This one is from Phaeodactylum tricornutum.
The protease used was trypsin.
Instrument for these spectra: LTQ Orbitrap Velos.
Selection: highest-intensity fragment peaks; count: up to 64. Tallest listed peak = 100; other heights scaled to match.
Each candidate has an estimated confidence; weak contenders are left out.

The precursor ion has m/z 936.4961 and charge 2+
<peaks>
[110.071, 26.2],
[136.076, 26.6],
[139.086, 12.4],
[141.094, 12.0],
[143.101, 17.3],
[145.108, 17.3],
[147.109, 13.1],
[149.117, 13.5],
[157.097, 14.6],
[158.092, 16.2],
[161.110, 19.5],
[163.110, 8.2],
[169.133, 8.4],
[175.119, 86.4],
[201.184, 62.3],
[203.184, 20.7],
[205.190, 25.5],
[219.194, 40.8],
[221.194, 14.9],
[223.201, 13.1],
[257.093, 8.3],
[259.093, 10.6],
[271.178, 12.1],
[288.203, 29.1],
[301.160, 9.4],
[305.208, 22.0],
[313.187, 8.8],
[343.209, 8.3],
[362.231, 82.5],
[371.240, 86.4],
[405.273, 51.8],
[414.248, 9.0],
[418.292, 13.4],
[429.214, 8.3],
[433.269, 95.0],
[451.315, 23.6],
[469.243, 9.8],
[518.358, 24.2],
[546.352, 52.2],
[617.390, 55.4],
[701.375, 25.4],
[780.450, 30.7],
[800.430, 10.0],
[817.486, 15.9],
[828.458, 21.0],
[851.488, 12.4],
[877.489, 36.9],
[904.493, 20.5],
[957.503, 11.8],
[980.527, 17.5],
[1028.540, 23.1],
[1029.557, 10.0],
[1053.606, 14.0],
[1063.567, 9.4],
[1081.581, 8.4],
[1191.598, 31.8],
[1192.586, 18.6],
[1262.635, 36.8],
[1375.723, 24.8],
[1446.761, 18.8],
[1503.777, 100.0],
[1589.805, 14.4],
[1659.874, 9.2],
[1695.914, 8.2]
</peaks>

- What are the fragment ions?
  175.119,y1
288.203,y2
362.231,b1
433.269,b2
546.352,b3
617.390,b4
780.450,b5
851.488,b6
980.527,b7
1081.581,b8
158.092,y1-NH3
271.178,y2-NH3
371.240,y3-CH4SO
828.458,y7-CH4SO
1191.598,y10-CH4SO
1262.635,y11-CH4SO
1375.723,y12-CH4SO
1063.567,b8-H2O
405.273,a2
518.358,a3
904.493,precursor-CH4SO 2+
136.076,immonium Y

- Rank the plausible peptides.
  [iTRAQ8plex]-GALAYAETIQDM[Oxidation]LR
Match confidence: 0.99
Alternative assignments: none found